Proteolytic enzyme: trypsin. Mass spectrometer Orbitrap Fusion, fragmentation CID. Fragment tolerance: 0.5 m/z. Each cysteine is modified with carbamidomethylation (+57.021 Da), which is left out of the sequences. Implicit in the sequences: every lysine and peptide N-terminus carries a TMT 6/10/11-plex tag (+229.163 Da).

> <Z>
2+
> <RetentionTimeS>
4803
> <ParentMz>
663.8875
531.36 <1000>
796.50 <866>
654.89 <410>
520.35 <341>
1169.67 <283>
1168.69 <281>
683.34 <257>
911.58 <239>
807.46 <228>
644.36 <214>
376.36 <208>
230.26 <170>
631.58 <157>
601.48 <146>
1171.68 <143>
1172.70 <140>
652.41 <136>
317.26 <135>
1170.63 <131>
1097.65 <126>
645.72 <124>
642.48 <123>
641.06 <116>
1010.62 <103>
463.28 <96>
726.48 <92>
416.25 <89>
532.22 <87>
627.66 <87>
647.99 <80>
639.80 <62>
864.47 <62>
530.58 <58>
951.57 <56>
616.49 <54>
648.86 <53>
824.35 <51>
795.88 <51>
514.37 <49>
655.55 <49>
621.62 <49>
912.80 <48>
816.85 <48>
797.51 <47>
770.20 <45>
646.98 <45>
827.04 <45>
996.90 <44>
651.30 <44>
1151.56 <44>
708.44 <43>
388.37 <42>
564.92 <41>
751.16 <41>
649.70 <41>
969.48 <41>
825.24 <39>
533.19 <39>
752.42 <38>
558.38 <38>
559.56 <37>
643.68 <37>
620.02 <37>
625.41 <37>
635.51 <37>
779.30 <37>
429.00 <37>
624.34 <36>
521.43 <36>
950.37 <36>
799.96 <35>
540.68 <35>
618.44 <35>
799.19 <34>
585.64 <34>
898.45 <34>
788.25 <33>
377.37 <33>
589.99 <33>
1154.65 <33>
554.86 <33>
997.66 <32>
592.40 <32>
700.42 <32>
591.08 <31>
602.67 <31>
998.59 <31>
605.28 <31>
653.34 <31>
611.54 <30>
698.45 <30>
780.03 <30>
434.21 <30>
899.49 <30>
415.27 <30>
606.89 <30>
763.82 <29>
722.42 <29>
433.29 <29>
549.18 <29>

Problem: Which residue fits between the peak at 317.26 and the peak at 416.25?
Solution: Observed difference: 98.99. Matching residue: valine (V). Residue mass: 99.07.

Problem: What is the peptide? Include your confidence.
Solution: {"SVDLYGSK": "firm, 99%"}

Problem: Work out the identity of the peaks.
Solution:
b1	317.26
y1	376.36
y1+i	377.37
a2	388.37
b2	416.25
y2	463.28
y3	520.35
y3+i	521.43
b3	531.36
b3+i	532.22
b4	644.36
precursor-H2O^2	654.89
y4	683.34
y5	796.50
y5+i	797.51
b5	807.46
b6	864.47
y6	911.58
b7	951.57
y7	1010.62

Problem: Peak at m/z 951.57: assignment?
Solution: m/z 951.57 is assigned as b7, that is, the first 7 residues (SVDLYGS), charge 1+.

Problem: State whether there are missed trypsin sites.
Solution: Missed sites: 0.

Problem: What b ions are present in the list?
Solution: b1, b2, b3, b4, b5, b6 and b7.

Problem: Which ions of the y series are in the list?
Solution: y1, y2, y3, y4, y5, y6 and y7.